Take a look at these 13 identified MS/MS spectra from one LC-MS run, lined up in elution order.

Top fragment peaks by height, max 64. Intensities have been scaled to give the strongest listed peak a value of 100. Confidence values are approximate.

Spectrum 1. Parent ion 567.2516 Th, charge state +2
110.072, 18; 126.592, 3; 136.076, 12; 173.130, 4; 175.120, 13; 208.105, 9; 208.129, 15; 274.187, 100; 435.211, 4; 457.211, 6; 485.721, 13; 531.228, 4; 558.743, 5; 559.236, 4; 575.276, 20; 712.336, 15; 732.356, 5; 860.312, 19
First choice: YGSNHADDVR
ID confidence: 0.99
Explained intensity: 85%
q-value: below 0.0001
Fragment matches: y1 = 175.120, y2 = 274.187, y5 = 575.276, y6 = 712.336, y8^2+ = 457.211, y9^2+ = 485.721, b5 = 559.236, b8 = 860.312, a5 = 531.228, precursor-NH3^2+ = 558.743, imm H = 110.072, imm Y = 136.076

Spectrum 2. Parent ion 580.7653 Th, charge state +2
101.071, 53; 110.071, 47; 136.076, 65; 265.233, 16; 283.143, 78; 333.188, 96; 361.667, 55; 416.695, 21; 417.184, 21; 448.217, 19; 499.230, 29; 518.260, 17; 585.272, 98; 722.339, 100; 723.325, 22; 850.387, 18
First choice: YFQHHDGTR
ID confidence: 0.99
Explained intensity: 93%
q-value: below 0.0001
Fragment matches: y3 = 333.188, y4 = 448.217, y5 = 585.272, y6 = 722.339, y6^2+ = 361.667, y7 = 850.387, y8^2+ = 499.230, y7-H2O^2+ = 416.695, y7-NH3^2+ = 417.184, a2 = 283.143, imm Q = 101.071, imm H = 110.071, imm Y = 136.076

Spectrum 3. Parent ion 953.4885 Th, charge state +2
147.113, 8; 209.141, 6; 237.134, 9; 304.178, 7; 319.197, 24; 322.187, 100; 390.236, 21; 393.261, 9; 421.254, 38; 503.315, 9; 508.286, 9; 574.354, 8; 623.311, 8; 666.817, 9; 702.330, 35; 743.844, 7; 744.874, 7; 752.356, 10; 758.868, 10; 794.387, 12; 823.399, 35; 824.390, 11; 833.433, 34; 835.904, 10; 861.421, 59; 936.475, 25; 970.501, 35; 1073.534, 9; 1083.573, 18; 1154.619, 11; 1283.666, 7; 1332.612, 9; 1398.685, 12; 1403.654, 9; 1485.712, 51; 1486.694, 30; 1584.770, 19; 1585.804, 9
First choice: AIHVSDEALHGSDAIATAK
ID confidence: 0.99
Explained intensity: 91%
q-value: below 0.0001
Fragment matches: y1 = 147.113, y3 = 319.197, y4 = 390.236, y5 = 503.315, y6 = 574.354, y9 = 833.433, y10 = 970.501, y11 = 1083.573, y12 = 1154.619, y13 = 1283.666, y14 = 1398.685, y15 = 1485.712, y16 = 1584.770, y17^2+ = 861.421, b3 = 322.187, b4 = 421.254, b5 = 508.286, b6 = 623.311, b7 = 752.356, b8 = 823.399, b9 = 936.475, b10 = 1073.534, b13 = 1332.612, b13^2+ = 666.817, b14 = 1403.654, b14^2+ = 702.330, b15^2+ = 758.868, b16^2+ = 794.387, b3-H2O = 304.178, b17-H2O^2+ = 835.904, a4 = 393.261, int. HV-CO = 209.141, int. HV = 237.134

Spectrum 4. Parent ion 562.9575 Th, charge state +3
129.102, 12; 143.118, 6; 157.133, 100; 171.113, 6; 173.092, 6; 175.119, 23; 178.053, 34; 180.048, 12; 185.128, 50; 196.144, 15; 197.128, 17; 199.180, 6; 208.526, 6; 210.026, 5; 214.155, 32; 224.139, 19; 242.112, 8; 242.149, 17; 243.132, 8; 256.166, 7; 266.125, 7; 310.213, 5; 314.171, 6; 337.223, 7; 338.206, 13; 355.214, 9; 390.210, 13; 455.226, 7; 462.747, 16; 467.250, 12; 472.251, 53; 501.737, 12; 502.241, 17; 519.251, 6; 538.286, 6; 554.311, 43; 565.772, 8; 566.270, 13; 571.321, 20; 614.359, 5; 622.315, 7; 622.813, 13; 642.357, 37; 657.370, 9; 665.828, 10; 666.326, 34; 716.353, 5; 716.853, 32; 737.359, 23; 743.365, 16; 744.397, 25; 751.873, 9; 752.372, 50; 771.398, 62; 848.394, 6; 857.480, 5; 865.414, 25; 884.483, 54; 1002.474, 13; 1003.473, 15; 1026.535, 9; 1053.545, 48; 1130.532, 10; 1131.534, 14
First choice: ALATSLGAHQAFESGAR
ID confidence: 0.99
Explained intensity: 36%
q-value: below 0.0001
Fragment matches: y1 = 175.119, y4 = 390.210, y5 = 519.251, y6 = 666.326, y7 = 737.359, y8 = 865.414, y9 = 1002.474, y9^2+ = 501.737, y11 = 1130.532, y11^2+ = 565.772, y12^2+ = 622.315, y13^2+ = 665.828, y14^2+ = 716.353, y15^2+ = 751.873, b2 = 185.128, b3 = 256.166, b7 = 614.359, y8-NH3 = 848.394, y15-NH3^2+ = 743.365, a2 = 157.133, int. LGA = 242.149, int. GAH = 266.125, y9 isotope = 1003.473, y11 isotope = 1131.534

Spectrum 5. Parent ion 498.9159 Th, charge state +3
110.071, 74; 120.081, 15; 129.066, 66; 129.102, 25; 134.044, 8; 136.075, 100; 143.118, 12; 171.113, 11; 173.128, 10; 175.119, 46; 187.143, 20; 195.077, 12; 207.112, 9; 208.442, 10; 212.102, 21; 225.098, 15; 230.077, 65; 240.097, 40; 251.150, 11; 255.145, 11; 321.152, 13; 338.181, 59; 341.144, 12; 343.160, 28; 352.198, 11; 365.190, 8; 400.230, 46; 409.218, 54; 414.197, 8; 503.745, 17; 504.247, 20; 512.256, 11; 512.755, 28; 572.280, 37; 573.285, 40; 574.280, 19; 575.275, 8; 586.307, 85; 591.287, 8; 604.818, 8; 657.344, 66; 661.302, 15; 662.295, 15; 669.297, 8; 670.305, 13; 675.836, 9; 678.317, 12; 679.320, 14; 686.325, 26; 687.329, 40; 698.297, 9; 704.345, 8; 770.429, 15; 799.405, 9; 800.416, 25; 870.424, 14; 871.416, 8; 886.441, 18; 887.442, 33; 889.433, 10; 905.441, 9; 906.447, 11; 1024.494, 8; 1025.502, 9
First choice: EQTLHSLNYAYR
ID confidence: 0.99
Explained intensity: 39%
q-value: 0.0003
Fragment matches: y1 = 175.119, y2 = 338.181, y3 = 409.218, y4 = 572.280, y5 = 686.325, y6 = 799.405, y7 = 886.441, y8^2+ = 512.256, y2-NH3 = 321.152, y5-NH3 = 669.297, y8-NH3^2+ = 503.745, b2-H2O = 240.097, b3-H2O = 341.144, b5-H2O = 591.287, b6-H2O = 678.317, b8-H2O = 905.441, int. TLH = 352.198, imm H = 110.071, imm Y = 136.075, y8-NH3^2+ isotope = 504.247

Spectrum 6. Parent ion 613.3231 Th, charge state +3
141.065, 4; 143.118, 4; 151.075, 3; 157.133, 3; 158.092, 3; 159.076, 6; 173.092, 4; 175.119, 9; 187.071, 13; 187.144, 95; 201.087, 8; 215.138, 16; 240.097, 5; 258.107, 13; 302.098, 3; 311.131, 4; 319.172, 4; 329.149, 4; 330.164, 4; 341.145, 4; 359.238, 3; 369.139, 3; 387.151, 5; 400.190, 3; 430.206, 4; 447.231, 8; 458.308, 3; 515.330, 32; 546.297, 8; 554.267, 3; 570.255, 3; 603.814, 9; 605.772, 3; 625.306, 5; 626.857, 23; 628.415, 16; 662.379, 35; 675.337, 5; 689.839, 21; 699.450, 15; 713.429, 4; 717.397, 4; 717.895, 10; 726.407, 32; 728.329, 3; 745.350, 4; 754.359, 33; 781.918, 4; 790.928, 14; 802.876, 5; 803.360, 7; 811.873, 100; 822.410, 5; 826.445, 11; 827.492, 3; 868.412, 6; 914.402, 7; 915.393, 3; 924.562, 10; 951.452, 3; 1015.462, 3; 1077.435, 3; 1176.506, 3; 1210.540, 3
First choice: ADAEQAGRDPQALGVALR
ID confidence: 0.99
Explained intensity: 44%
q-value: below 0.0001
Fragment matches: y1 = 175.119, y3 = 359.238, y4 = 458.308, y5 = 515.330, y6 = 628.415, y7 = 699.450, y9 = 924.562, y12^2+ = 626.857, y13^2+ = 662.379, y14^2+ = 726.407, y15^2+ = 790.928, y16^2+ = 826.445, b2 = 187.071, b3 = 258.107, b4 = 387.151, b8^2+ = 400.190, b9 = 914.402, b11^2+ = 570.255, b12 = 1210.540, b12^2+ = 605.772, y1-NH3 = 158.092, y14-H2O^2+ = 717.397, y14-NH3^2+ = 717.895, y15-H2O^2+ = 781.918, b3-H2O = 240.097, b4-H2O = 369.139, a2 = 159.076, int. AE-CO = 173.092, int. AE = 201.087, int. DPQ = 341.145
Probable co-eluting peptide: TLDEGDRVEFEVQSGR, charge 3, m/z 612.96; its peaks: b2 = 215.138, y3 = 319.172, b3 = 330.164, y4 = 447.231, y5 = 546.297, y6 = 675.337, y7 = 822.410, y8 = 951.452, b9 = 1015.462

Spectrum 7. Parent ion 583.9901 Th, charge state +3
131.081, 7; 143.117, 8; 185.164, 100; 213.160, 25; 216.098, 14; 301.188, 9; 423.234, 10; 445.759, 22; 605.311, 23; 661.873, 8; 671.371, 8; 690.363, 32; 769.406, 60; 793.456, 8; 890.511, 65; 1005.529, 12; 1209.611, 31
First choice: LVSAGLGFDPEKITFR
ID confidence: 0.90
Explained intensity: 91%
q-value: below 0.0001
Fragment matches: y3 = 423.234, y6 = 793.456, y7 = 890.511, y7^2+ = 445.759, y8 = 1005.529, y10 = 1209.611, y10^2+ = 605.311, y12^2+ = 690.363, y14^2+ = 769.406, b2 = 213.160, a2 = 185.164, int. SAG = 216.098

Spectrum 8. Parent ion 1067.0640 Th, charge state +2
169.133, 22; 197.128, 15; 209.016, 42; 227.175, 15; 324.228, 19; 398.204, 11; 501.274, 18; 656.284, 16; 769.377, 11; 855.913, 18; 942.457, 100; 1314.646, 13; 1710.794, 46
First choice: LLPVPSNVEEIPNTEPGATR
ID confidence: 0.90
Explained intensity: 68%
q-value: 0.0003
Fragment matches: y5 = 501.274, y9 = 942.457, y16^2+ = 855.913, b2 = 227.175, b3 = 324.228, int. PV-CO = 169.133, int. PV = 197.128, int. VPSN = 398.204, int. PSNVEE = 656.284

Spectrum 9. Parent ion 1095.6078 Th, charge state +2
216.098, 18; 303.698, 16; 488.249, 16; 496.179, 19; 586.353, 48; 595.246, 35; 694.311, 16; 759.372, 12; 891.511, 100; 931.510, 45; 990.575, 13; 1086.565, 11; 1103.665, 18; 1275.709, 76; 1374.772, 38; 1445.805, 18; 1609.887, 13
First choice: TNLPGVYAVGDIVPGLQLAHR
ID confidence: 0.90
Explained intensity: 67%
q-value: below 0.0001
Fragment matches: y8 = 891.511, y9 = 990.575, y10 = 1103.665, y12 = 1275.709, y13 = 1374.772, y14 = 1445.805, y18^2+ = 931.510, b2 = 216.098, int. PGVYA = 488.249

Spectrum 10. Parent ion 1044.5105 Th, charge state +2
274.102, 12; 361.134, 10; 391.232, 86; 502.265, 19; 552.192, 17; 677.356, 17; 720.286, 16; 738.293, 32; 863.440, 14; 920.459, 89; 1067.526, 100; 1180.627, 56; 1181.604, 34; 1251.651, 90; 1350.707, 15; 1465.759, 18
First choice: VSTGDYDVALFGWSAQPFK
ID confidence: 0.99
Explained intensity: 92%
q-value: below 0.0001
Fragment matches: y3 = 391.232, y6 = 677.356, y7 = 863.440, y8 = 920.459, y9 = 1067.526, y10 = 1180.627, y11 = 1251.651, y12 = 1350.707, y13 = 1465.759, b7 = 738.293, y4-NH3 = 502.265, b7-H2O = 720.286, int. TGD = 274.102, int. STGD = 361.134

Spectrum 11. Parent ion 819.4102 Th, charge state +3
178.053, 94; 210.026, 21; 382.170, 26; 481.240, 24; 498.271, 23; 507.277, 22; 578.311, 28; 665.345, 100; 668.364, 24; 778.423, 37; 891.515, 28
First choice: QAAGAVVAYLDEETM[+15.9949]LLSATTASK
ID confidence: 0.90
Explained intensity: 73%
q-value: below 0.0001
Fragment matches: y5 = 507.277, y6 = 578.311, y7 = 665.345, y8 = 778.423, y9 = 891.515, b6 = 498.271, b8 = 668.364, b5-NH3 = 382.170, b6-NH3 = 481.240

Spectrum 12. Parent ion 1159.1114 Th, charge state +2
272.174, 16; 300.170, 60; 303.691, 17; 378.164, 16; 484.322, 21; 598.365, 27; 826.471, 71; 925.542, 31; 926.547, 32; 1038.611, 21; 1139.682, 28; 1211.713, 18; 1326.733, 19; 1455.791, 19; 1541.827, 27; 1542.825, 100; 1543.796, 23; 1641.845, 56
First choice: LWETFVSEDATLVEVNPLVR
ID confidence: 0.90
Explained intensity: 58%
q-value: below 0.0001
Fragment matches: y4 = 484.322, y5 = 598.365, y7 = 826.471, y8 = 925.542, y9 = 1038.611, y10 = 1139.682, y14 = 1541.827, b2 = 300.170, a2 = 272.174, int. ETF = 378.164, y8 isotope = 926.547

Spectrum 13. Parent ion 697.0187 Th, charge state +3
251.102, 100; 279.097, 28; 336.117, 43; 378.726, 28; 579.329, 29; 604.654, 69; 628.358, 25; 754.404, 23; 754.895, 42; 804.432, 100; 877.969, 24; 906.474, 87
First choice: DYGFVDHVLTADIARPGSR
ID confidence: 0.90
Explained intensity: 41%
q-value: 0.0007
Fragment matches: y7^2+ = 378.726, y12^2+ = 628.358, y14^2+ = 754.404, b2 = 279.097, b3 = 336.117, a2 = 251.102

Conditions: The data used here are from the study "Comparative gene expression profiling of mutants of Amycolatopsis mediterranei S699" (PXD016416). The sample was obtained from Amycolatopsis mediterranei S699. Experimental condition: material: cells. Protein cleavage by trypsin. MS/MS acquired on Q Exactive.